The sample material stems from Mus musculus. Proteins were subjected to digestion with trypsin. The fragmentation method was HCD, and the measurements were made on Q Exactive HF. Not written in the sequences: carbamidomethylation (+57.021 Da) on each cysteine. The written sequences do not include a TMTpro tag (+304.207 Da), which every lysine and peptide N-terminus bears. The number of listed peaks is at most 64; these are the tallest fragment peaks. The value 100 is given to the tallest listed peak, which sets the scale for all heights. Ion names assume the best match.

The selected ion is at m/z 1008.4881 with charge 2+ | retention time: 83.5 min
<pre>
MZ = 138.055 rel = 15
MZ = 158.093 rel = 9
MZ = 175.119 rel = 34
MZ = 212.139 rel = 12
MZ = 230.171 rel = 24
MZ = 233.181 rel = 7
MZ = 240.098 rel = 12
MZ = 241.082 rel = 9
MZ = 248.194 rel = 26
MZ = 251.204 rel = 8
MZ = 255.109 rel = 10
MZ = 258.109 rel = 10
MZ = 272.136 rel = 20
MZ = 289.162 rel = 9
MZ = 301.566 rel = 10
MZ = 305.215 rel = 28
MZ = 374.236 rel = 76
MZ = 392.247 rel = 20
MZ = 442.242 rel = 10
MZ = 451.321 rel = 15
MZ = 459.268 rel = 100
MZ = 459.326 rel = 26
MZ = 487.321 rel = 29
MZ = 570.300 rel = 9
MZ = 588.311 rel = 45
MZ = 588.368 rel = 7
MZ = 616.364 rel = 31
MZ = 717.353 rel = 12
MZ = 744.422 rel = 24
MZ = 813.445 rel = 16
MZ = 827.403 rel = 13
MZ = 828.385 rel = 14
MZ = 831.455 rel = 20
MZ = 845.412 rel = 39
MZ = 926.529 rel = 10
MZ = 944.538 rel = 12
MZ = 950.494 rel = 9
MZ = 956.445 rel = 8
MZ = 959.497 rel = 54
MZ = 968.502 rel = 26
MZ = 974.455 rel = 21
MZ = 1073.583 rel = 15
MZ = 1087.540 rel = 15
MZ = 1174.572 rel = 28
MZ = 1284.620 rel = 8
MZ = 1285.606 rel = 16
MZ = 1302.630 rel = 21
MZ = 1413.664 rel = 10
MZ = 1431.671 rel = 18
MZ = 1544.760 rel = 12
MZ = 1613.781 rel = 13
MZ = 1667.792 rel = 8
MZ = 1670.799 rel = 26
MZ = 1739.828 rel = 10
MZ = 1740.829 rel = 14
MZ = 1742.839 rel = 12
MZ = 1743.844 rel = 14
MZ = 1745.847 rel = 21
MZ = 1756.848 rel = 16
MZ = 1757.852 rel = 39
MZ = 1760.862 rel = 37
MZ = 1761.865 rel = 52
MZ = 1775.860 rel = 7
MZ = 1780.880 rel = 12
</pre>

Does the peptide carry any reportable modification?
Yes. What should be reported: phosphorylation on S1.

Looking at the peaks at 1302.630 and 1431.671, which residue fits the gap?
The gap equals 129.041 and corresponds to glutamate (E), which has a residue mass of 129.043.

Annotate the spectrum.
175.119: y1, 289.162: y2, 459.268: y4, 588.311: y5, 717.353: y6, 845.412: y7, 974.455: y8, 1087.540: y9, 1174.572: y10, 1302.630: y11, 1431.671: y12, 1544.760: y13, 158.093: y1-NH3, 272.136: y2-NH3, 442.242: y4-NH3, 570.300: y5-H2O, 827.403: y7-H2O, 828.385: y7-NH3, 956.445: y8-H2O, 1284.620: y11-H2O, 1285.606: y11-NH3, 1413.664: y12-H2O, 487.321: b2-H3PO4, 616.364: b3-H3PO4, 744.422: b4-H3PO4, 831.455: b5-H3PO4, 944.538: b6-H3PO4, 1073.583: b7-H3PO4, 959.497: precursor-H3PO4++, 240.098: internal EQ-H2O, 258.109: internal EQ, 305.215: whole tag

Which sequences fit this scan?
#1 S[+79.9663]IEQSIEQEEGLNR (0.99)